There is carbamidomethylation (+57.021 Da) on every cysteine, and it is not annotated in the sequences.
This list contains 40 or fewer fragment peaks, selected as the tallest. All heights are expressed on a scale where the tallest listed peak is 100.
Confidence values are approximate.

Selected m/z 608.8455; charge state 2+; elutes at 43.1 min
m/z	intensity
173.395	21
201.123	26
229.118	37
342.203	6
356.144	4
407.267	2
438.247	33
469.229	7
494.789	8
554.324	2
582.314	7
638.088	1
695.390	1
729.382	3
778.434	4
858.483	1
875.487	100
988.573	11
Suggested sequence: DLLPEELIFK (highly likely)
Calculated monoisotopic mass: 1215.6751 Da
Mass error: +1.1 ppm
Explained intensity: 90%
Backbone bonds with an ion: 4 of 9
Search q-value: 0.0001
From protein: Glutamate decarboxylase (gadB, A0A0D8FW59)
Protein positions: 296-305
Protein's organism: Ferrimicrobium acidiphilum
Assigned peaks:
a2: 201.123
b2: 229.118
b3: 342.203
internal-PEE: 356.144
y3: 407.267
y7^2+: 438.247
internal-LPEE: 469.229
y8^2+: 494.789
internal-PEELI: 582.314
internal-PEELIF: 729.382
y6: 778.434
y7: 875.487
y8: 988.573

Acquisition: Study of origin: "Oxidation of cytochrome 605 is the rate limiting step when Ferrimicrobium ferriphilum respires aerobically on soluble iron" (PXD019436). The sample comes from Ferrimicrobium acidiphilum DSM 19497. Conditions of this sample: run type: fraction series; strain: DSM 19497; material: cells; fraction: basic reverse phase fraction 10. Protease used: trypsin. Recorded with HCD fragmentation (instrument: Orbitrap Fusion).